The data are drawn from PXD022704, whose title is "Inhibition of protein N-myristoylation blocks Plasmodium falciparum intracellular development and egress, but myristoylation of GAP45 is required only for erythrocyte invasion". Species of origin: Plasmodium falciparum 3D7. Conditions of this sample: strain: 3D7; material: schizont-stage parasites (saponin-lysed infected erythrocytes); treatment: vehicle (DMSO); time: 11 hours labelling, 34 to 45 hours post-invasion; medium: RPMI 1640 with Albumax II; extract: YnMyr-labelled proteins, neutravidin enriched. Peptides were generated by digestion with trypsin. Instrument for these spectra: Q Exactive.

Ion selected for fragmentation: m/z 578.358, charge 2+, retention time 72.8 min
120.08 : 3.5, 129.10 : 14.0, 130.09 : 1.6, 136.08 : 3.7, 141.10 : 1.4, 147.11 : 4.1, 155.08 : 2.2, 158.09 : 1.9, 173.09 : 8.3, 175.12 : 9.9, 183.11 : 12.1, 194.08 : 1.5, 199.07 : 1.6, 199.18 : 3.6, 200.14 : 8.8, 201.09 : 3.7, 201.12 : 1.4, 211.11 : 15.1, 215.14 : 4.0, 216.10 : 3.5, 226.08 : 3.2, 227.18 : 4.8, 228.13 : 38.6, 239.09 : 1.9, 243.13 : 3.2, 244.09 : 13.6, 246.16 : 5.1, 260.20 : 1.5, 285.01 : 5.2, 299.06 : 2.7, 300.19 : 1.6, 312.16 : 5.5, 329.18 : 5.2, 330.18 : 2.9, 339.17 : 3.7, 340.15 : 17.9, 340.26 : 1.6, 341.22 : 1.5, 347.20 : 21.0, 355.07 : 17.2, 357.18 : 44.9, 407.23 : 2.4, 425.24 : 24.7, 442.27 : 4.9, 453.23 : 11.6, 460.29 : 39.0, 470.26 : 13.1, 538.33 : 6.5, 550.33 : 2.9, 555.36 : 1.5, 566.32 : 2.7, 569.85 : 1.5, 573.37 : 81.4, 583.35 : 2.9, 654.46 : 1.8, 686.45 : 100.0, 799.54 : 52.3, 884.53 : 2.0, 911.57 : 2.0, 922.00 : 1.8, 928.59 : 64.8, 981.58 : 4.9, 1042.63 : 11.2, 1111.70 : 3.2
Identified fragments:
  155.08 internal-TA-18
  158.09 y1-17
  173.09 internal-TA
  175.12 y1
  199.18 internal-LL-28
  200.14 a2
  211.11 b2-17
  215.14 internal-LT
  216.10 internal-NE-28
  226.08 internal-NE-18
  227.18 internal-LL
  228.13 b2
  243.13 internal-EL
  244.09 internal-NE
  246.16 y2
  329.18 a3
  330.18 y3-17
  339.17 b3-18
  340.15 b3-17
  340.26 internal-LLL
  347.20 y3
  357.18 b3
  453.23 b4-17
  460.29 y4
  470.26 b4
  555.36 y5-18
  566.32 b5-17
  569.85 prec-17^2+
  573.37 y5
  583.35 b5
  686.45 y6
  799.54 y7
  928.59 y8
  1042.63 y9
Putative IDs:
1. LNELLLLTAR, firm
Modified residues: none
Molecular formula: C52H94N14O15
Intensity explained: 81%
Bonds covered: 9 of 9
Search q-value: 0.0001
Protein match: Heat shock protein 90, putative (PF3D7_1118200, Q8III6)
Protein's organism: Plasmodium falciparum